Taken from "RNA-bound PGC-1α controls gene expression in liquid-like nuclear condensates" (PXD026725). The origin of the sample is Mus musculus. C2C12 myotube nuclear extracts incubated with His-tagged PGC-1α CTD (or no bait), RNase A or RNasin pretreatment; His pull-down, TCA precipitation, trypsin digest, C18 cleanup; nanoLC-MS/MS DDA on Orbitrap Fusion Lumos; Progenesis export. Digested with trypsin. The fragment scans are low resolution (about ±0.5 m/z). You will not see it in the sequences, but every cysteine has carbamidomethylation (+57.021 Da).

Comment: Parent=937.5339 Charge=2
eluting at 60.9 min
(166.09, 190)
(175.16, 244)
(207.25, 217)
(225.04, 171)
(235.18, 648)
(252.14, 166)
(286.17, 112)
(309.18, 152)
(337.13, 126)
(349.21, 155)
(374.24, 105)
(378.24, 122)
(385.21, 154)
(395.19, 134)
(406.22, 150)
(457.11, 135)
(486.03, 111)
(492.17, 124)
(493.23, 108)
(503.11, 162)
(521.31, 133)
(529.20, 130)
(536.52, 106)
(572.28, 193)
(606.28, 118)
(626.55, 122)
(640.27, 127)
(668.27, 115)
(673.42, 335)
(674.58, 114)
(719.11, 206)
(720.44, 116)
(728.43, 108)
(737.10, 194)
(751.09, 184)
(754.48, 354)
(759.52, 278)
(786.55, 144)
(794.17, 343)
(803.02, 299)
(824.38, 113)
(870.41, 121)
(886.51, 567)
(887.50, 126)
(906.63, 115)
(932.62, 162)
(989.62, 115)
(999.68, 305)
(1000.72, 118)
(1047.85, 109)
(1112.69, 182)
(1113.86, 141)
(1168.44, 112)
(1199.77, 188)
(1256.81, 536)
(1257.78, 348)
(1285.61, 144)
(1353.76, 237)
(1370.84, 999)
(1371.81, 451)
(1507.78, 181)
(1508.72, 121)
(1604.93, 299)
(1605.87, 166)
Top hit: GLVPHNGSLINVGSLLQR
Chance of being right: 99%
Other contenders: none
Formula: C82H140N26O24
Calculated mass: 1873.0534 Da
Mass error: -0.1 ppm
Matched intensity: 55%
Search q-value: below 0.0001
Fragment annotation:
- y1, 175.16
- y6, 673.42
- y8, 886.51
- y9, 999.68
- y10, 1112.69
- y11, 1199.77
- y12, 1256.81
- y13, 1370.84
- y14, 1507.78
- y14^2, 754.48
- y15, 1604.93
- y15^2, 803.02
- b16^2, 786.55
- y2-NH3, 286.17
- y13-NH3, 1353.76
- y15-H2O^2, 794.17
- b3-H2O, 252.14
- b4-H2O, 349.21
- y6 iso1, 674.58
- y8 iso1, 887.50
- y9 iso1, 1000.72
- y10 iso1, 1113.86
- y12 iso1, 1257.78
- y13 iso1, 1371.81
- y14 iso1, 1508.72
- y15 iso1, 1605.87